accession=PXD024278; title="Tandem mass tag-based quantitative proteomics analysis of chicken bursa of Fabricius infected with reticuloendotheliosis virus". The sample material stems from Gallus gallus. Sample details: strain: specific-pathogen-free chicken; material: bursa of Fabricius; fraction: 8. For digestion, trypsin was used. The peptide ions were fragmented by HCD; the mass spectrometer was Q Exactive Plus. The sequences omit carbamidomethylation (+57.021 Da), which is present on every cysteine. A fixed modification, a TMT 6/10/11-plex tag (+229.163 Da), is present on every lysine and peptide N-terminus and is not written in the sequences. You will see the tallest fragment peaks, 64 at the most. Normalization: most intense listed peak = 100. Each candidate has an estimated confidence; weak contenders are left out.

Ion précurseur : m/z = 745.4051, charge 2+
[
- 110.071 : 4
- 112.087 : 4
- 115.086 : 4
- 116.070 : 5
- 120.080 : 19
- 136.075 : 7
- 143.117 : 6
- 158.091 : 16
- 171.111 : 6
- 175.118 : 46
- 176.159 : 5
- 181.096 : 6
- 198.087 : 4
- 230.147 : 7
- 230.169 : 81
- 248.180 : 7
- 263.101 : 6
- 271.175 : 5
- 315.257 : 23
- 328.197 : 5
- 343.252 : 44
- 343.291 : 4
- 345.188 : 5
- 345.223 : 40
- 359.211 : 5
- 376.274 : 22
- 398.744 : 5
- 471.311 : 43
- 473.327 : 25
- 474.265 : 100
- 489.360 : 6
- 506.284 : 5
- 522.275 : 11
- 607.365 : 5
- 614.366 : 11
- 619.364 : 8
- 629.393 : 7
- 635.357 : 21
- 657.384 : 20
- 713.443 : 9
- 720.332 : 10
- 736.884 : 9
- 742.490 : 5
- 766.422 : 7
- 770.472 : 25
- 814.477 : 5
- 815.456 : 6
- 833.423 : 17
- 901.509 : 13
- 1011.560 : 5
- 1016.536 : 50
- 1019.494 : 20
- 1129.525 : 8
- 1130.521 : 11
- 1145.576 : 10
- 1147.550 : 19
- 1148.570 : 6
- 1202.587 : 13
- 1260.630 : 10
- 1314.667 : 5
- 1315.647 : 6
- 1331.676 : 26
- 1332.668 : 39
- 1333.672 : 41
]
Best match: LQWLMDEGLR
Estimated probability: 0.99
Chemical formula: C64[13C]4H109N16[15N]O18S
Calculated monoisotopic mass: 1488.7962 Da
Precursor error: -0.4 ppm
Backbone bonds with an ion: 9 of 9
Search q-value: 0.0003
Taxon: Gallus gallus
Precursor neutral mass: 1488.796 Da
Residues the ladder does not order: none
Peak assignments:
[
- 110.071 : 4 "unassigned"
- 112.087 : 4 "imm. R-NH3"
- 115.086 : 4 "unassigned"
- 116.070 : 5 "unassigned"
- 120.080 : 19 "unassigned"
- 136.075 : 7 "unassigned"
- 143.117 : 6 "internal GL-CO"
- 158.091 : 16 "y1-NH3"
- 171.111 : 6 "internal GL"
- 175.118 : 46 "y1"
- 176.159 : 5 "unassigned"
- 181.096 : 6 "unassigned"
- 198.087 : 4 "unassigned"
- 230.147 : 7 "unassigned"
- 230.169 : 81 "tag ion"
- 248.180 : 7 "unassigned"
- 263.101 : 6 "unassigned"
- 271.175 : 5 "y2-NH3"
- 315.257 : 23 "a1"
- 328.197 : 5 "y3-NH3"
- 343.252 : 44 "b1"
- 343.291 : 4 "unassigned"
- 345.188 : 5 "unassigned"
- 345.223 : 40 "y3"
- 359.211 : 5 "unassigned"
- 376.274 : 22 "unassigned"
- 398.744 : 5 "unassigned"
- 471.311 : 43 "b2"
- 473.327 : 25 "unassigned"
- 474.265 : 100 "y4"
- 489.360 : 6 "unassigned"
- 506.284 : 5 "unassigned"
- 522.275 : 11 "unassigned"
- 607.365 : 5 "unassigned"
- 614.366 : 11 "unassigned"
- 619.364 : 8 "unassigned"
- 629.393 : 7 "a3"
- 635.357 : 21 "unassigned"
- 657.384 : 20 "b3"
- 713.443 : 9 "unassigned"
- 720.332 : 10 "y6"
- 736.884 : 9 "precursor-NH3++"
- 742.490 : 5 "unassigned"
- 766.422 : 7 "unassigned"
- 770.472 : 25 "b4"
- 814.477 : 5 "unassigned"
- 815.456 : 6 "unassigned"
- 833.423 : 17 "y7"
- 901.509 : 13 "b5"
- 1011.560 : 5 "unassigned"
- 1016.536 : 50 "b6"
- 1019.494 : 20 "y8"
- 1129.525 : 8 "y9-H2O"
- 1130.521 : 11 "y9-NH3"
- 1145.576 : 10 "b7"
- 1147.550 : 19 "y9"
- 1148.570 : 6 "unassigned"
- 1202.587 : 13 "b8"
- 1260.630 : 10 "unassigned"
- 1314.667 : 5 "unassigned"
- 1315.647 : 6 "unassigned"
- 1331.676 : 26 "unassigned"
- 1332.668 : 39 "unassigned"
- 1333.672 : 41 "unassigned"
]